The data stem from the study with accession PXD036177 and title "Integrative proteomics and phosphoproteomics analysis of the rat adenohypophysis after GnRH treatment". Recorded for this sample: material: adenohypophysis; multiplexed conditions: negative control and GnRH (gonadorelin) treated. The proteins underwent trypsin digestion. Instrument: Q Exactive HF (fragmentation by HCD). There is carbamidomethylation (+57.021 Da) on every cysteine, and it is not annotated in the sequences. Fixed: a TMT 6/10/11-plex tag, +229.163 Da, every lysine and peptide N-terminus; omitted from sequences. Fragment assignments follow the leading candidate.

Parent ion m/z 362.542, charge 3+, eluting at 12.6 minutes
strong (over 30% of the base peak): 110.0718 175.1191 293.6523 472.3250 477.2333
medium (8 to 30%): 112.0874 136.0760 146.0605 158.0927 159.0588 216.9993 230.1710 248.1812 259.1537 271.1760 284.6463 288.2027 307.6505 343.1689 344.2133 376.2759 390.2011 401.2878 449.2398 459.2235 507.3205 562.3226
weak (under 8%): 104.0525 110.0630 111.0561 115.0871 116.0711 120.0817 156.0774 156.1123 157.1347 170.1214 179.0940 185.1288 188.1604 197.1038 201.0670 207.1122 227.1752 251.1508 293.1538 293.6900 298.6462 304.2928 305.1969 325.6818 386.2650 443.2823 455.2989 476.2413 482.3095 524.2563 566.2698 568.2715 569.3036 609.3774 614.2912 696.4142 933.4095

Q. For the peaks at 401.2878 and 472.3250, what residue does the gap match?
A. The gap amounts to 71.0372; the matching residue is alanine (A) at residue mass 71.0371.

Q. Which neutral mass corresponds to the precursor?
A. 1084.604 Da, found by subtracting 1.00728 from the m/z and multiplying the difference by 3.

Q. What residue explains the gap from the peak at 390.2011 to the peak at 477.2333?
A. The observed gap, 87.0322, agrees with the residue mass of serine (S), 87.0320.

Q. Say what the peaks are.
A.
175.12,y(1) +R
288.20,y(2) +I
401.29,y(3) +L
472.33,y(4) +A
609.38,y(5) +H
305.20,y(5) 2+
696.41,y(6) +S
390.20,b(1) +C
477.23,b(2) +S
614.29,b(3) +H
307.65,b(3) 2+
343.17,b(4) 2+ +A
158.09,y(1)-NH3
271.18,y(2)-NH3
455.30,y(4)-NH3
459.22,b(2)-H2O
298.65,b(3)-H2O 2+
449.24,a(2)
157.13,int(AL-CO)
185.13,int(AL)
227.18,int(LI)
110.07,H immonium
112.09,R-NH3 immonium
230.17,whole tag

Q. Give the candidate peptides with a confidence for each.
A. CSHALIR, high

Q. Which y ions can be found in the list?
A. y1, y2, y3, y4, y5 and y6.

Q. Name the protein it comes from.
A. Putative hydrolase DDAH2 (Ddah2, Q6MG60), residues 11 to 17; the same sequence is also encoded elsewhere (other genes: 1).

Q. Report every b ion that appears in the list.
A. b1, b2, b3 and b4.

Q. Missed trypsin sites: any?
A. No.